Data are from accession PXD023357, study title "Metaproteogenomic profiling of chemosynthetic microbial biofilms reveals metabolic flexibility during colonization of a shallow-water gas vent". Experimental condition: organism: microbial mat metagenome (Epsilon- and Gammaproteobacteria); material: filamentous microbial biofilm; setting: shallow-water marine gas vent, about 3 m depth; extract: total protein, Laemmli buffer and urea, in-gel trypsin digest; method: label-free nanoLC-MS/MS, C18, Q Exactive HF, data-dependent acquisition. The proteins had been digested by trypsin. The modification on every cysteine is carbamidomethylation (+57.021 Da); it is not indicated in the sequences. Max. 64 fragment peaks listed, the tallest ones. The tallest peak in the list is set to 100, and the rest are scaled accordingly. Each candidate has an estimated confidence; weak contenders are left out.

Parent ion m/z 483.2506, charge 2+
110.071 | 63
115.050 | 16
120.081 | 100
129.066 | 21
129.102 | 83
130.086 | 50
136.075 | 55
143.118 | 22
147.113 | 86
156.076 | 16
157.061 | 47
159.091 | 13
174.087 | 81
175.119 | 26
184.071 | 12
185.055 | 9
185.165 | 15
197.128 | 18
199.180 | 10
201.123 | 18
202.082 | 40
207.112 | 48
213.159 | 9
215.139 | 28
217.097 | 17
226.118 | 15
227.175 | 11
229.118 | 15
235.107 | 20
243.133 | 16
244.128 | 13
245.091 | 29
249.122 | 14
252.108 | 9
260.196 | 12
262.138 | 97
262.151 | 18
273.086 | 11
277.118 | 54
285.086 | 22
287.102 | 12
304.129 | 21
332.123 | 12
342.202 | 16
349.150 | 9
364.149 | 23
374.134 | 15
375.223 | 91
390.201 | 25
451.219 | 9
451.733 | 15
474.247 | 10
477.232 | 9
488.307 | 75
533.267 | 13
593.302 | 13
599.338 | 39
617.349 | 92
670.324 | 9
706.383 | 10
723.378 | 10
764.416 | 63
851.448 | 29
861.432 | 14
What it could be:
  NSFEIIN[Deamidated]K, probability 80%
  NSFEILDK, probability 20%
Measured neutral mass: 964.487 Da
Annotated peaks for the first candidate:
120.081,imm. F
129.102,y1-18
130.086,y1-17
147.113,y1
174.087,a2
184.071,b2-18
185.055,b2-17
199.180,II-28 internal
201.123,IN[Deamidated]-28 internal
202.082,b2
207.112,SF-28 internal
215.139,EI-28 internal
217.097,SF-18 internal
227.175,II internal
229.118,IN[Deamidated] internal
235.107,SF internal
243.133,EI internal
244.128,y2-18
249.122,FE-28 internal
262.138,y2
277.118,FE internal
332.123,b3-17
342.202,IIN[Deamidated] internal
349.150,b3
364.149,SFE internal
375.223,y3
390.201,FEI internal
474.247,precursor-18^2+
477.232,SFEI internal
488.307,y4
599.338,y5-18
617.349,y5
764.416,y6
851.448,y7